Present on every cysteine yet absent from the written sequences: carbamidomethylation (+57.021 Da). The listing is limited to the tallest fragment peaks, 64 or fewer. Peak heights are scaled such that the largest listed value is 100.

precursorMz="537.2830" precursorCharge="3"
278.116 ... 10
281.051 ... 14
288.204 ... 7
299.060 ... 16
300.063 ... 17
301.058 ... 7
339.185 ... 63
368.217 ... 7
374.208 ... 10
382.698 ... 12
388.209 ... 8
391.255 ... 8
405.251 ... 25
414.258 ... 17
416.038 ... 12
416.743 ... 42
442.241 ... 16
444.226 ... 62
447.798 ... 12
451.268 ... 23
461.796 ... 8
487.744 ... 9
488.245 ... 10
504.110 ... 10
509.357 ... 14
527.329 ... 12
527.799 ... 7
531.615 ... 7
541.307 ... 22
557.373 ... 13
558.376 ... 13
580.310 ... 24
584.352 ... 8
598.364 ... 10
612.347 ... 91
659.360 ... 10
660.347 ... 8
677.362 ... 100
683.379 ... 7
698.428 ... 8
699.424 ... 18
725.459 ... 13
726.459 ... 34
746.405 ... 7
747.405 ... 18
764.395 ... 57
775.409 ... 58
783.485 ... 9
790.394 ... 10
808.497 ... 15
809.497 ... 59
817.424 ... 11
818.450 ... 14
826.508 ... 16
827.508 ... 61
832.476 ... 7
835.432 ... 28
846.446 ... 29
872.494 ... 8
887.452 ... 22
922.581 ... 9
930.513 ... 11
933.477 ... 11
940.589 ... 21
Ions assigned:
m/z 288.204: y2 +LR
m/z 451.268: y3 +Y
m/z 580.310: y4 +E
m/z 677.362: y5 +P
m/z 339.185: y5^2
m/z 764.395: y6 +S
m/z 382.698: y6^2
m/z 835.432: y7 +A
m/z 442.241: b4
m/z 541.307: b5 +V
m/z 612.347: b6 +A
m/z 775.409: b7 +Y
m/z 388.209: b7^2
m/z 846.446: b8 +A
m/z 933.477: b9 +S
m/z 817.424: y7-18
m/z 584.352: a6
m/z 818.450: a8
Best candidate: LRGDVAYASPEYLR
Match probability: 0.99
Molecular formula: C72H112N20O22; Precursor error: +0.7 ppm; Species: Myxococcus xanthus

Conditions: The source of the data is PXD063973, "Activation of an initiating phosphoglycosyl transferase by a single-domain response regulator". The sample under study is from Myxococcus xanthus DK 1622. Experimental condition: strain: DK1622 background; material: cells. Digestion: trypsin. The instrument was Orbitrap Exploris 480, and the fragmentation method was HCD.